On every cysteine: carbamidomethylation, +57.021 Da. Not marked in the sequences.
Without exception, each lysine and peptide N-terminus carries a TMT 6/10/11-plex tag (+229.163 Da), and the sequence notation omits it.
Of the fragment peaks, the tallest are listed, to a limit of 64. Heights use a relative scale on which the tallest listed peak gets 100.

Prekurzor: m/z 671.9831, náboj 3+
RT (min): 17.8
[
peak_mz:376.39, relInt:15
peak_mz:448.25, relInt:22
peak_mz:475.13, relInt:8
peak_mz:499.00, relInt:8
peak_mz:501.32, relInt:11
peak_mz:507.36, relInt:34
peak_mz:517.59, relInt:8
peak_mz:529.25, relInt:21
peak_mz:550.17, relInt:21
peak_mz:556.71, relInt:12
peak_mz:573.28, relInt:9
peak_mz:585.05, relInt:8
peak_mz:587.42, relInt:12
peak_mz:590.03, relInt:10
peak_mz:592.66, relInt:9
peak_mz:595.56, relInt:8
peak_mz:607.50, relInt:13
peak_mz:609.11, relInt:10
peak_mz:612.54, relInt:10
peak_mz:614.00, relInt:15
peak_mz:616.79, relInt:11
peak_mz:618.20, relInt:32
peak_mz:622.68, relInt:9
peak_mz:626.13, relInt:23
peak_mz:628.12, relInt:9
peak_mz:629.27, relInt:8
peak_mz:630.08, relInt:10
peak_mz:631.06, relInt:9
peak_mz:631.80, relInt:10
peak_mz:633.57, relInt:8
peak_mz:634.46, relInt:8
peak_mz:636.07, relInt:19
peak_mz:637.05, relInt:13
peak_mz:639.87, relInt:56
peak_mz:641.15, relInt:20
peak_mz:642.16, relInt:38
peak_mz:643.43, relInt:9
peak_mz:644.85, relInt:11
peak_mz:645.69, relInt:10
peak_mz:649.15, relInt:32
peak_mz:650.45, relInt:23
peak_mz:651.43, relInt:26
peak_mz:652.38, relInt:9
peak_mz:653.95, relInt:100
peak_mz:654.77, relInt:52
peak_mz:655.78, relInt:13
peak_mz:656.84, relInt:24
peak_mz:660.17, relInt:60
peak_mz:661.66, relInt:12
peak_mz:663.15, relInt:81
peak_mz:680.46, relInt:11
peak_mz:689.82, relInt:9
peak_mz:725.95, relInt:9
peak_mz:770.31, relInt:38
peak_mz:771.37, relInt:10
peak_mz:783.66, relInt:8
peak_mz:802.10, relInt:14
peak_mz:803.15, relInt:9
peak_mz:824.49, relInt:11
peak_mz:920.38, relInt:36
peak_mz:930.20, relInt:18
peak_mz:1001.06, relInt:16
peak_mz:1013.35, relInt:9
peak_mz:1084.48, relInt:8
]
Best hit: ANNLQNEAQCGHSADR
Conf.: 0.99
Molecular formula: C76[13C]4H129N28[15N]O30S
Mass error: -0.5 ppm
Explained intensity: 24%
Protein: Cytosolic carboxypeptidase-like protein 5 (AGBL5, Q8NDL9)
Protein positions: 368-383
Organism: Homo sapiens
Observed mass: 2012.927 Da
Order not shown by the fragments: A1-N3, L4-Q5, N6-E7, S13-D15
Identified fragments:
- y4, 448.25
- y5, 585.05
- y6, 642.16
- y7, 802.10
- y8, 930.20
- y9^2+, 501.32
- y11^2+, 622.68
- b3, 529.25
- b5, 770.31
- b7, 1013.35
- b7^2+, 507.36
- b8, 1084.48
- b12^2+, 783.66
- b15^2+, 920.38
- b5 iso1, 771.37
- y7 iso1, 803.15

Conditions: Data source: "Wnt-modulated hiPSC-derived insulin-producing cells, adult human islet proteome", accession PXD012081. The sample comes from Homo sapiens. Sample details: run type: fraction series; material: hiPSC-derived pancreatic endocrine cells and adult pancreatic islets (mixed in TMT pool); extract: basic pH reversed-phase peptide fraction. Protease for the digest: trypsin. Recorded with CID fragmentation (instrument: Orbitrap Fusion). MS2 resolution: low (0.5 m/z tolerance).